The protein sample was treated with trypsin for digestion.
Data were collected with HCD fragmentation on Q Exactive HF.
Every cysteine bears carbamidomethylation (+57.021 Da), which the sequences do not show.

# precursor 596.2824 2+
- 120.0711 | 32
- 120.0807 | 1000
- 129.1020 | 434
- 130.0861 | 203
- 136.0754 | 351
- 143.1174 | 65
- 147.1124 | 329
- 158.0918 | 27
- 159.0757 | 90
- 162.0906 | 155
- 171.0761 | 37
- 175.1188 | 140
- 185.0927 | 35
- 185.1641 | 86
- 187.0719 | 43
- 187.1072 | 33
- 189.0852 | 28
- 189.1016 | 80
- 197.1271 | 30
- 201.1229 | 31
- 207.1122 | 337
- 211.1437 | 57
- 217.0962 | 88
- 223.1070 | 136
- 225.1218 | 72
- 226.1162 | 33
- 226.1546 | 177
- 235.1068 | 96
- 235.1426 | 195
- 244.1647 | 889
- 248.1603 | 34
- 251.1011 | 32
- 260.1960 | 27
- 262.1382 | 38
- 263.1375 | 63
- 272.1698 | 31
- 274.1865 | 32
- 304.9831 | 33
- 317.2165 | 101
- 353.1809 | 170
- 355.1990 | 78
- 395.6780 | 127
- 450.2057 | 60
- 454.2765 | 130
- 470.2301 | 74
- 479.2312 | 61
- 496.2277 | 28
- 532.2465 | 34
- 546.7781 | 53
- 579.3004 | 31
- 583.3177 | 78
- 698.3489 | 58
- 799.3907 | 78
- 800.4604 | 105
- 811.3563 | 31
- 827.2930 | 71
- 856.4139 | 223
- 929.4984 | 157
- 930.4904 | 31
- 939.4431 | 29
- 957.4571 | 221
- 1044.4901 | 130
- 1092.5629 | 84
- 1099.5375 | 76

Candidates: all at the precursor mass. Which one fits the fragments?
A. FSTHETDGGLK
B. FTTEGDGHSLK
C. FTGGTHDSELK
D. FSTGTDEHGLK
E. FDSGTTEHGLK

FSTGTDEHGLK, option D. Matched fragment ions of the b and y series: 8 for A, 3 for B, 3 for C, 12 for D and 6 for E.

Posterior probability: 99%
Fragment assignments: 147.1124 (y1); 260.1960 (y2); 317.2165 (y3); 454.2765 (y4); 583.3177 (y5); 698.3489 (y6); 799.3907 (y7); 856.4139 (y8); 957.4571 (y9); 479.2312 (y9^2+); 1044.4901 (y10); 235.1068 (b2); 129.1020 (y1-H2O); 130.0861 (y1-NH3); 939.4431 (y9-H2O); 470.2301 (y9-H2O^2+); 217.0962 (b2-H2O); 207.1122 (a2); 159.0757 (internal TG); 171.0761 (internal ST-H2O); 189.0852 (internal ST); 120.0807 (imm. F)